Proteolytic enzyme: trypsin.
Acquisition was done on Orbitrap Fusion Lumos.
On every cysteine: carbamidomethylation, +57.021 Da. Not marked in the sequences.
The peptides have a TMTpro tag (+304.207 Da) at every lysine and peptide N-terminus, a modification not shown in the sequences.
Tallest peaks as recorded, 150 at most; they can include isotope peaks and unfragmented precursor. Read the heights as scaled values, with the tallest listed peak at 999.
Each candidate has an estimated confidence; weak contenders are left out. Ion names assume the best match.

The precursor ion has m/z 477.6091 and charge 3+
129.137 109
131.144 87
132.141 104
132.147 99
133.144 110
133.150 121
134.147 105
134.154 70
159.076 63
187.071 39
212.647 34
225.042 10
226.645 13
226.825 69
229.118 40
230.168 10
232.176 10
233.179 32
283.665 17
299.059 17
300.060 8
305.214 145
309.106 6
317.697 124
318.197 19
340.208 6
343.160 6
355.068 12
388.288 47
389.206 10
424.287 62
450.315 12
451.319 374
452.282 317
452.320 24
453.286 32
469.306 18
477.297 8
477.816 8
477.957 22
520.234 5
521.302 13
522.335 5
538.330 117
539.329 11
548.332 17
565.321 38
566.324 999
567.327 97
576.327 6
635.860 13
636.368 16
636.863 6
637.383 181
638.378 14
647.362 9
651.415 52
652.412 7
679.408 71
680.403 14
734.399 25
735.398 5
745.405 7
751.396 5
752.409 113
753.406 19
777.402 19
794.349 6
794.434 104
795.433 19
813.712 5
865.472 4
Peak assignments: y1 = 451.319 | y3 = 637.383 | y4 = 752.409 | b1 = 452.282 | b2 = 566.324 | b3 = 679.408 | b4 = 794.434 | b5 = 865.472 | y2-H2O = 548.332 | y4-H2O = 734.399 | b4-NH3 = 777.402 | a1 = 424.287 | a2 = 538.330 | a3 = 651.415 | internal DA-CO = 159.076 | internal DA = 187.071 | internal ID = 229.118 | internal NID = 343.160 | tag ion = 305.214 | reporter ion = 129.137 | reporter ion = 131.144 | reporter ion = 132.141 | reporter ion = 132.147 | reporter ion = 133.144 | reporter ion = 133.150 | reporter ion = 134.147 | reporter ion = 134.154 | y1 M+1 = 452.320 | b1 M+1 = 453.286 | a2 M+1 = 539.329 | b2 M+1 = 567.327 | y4-H2O M+1 = 735.398 | y4 M+1 = 753.406 | b4 M+1 = 795.433
Candidate sequences:
  FNIDADK | 99%
Modifications: only the fixed ones | Theoretical neutral mass: 1429.8062 Da | Mass error: -0.5 ppm | Intensity explained: 85% | Observed mass: 1429.805 Da